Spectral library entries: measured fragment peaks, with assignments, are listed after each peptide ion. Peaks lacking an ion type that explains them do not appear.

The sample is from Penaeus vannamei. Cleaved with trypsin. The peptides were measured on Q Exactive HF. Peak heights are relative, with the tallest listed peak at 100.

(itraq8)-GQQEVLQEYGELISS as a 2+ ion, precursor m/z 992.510
136.076 62 immonium Y
300.155 21 int(GEL)
305.209 20 intact tag
350.134 38 int(EYG)
371.192 19 int(LQE)
490.289 14 b2+
618.347 14 b3+
747.388 45 b4+
846.456 100 b5+
959.543 73 b6+
1087.599 46 b7+
1216.643 49 b8+
1565.766 13 b11+
How sure: 98%

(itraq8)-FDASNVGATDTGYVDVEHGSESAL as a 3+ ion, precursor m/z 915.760
110.072 80 immonium H
132.102 24 y1+
136.076 73 immonium Y
159.077 18 int(AS)
203.140 16 y2+
217.082 26 int(TD)
452.272 22 b1+
567.304 45 b2+
638.347 21 b3+
700.327 25 y7+
725.374 25 b4+
839.416 100 b5+
938.486 53 b6+
995.510 33 b7+
1043.462 21 y10+
1066.542 33 b8+
1142.526 17 y11+
How sure: 99%

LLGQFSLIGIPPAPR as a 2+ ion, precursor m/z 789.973
175.119 39 y1+
199.180 29 a2+
227.175 30 b2+
255.145 38 y2-NH3+
272.171 17 y2+
520.288 23 y5-NH3+
537.313 100 y5+
707.415 42 y7+
820.506 32 y8+
1020.627 30 y10+
How sure: 99%